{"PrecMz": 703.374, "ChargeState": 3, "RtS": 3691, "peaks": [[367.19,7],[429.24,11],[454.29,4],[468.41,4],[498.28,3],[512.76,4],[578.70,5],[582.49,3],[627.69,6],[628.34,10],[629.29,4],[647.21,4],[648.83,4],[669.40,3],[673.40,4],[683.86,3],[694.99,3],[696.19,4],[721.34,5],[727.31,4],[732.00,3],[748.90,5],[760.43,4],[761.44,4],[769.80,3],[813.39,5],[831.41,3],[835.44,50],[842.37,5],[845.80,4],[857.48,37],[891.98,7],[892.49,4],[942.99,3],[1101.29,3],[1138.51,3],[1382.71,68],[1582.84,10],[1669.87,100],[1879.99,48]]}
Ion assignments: y8++ 429.24, y6 673.40, y7 760.43, y15++ 835.44, y8 857.48, y16++ 891.98, y12 1382.71, y14 1582.84, y15 1669.87, y17 1879.99
Best match: EVPISSLPYQHPSGSIQIR
Confidence: fairly confident, 90%
Modified residues: none
Calculated monoisotopic mass: 2107.1062 Da
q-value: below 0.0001
Observed mass: 2107.100 Da

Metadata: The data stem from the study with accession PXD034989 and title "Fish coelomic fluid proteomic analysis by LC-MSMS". Proteolysis was carried out with trypsin. These spectra were measured on timsTOF Pro.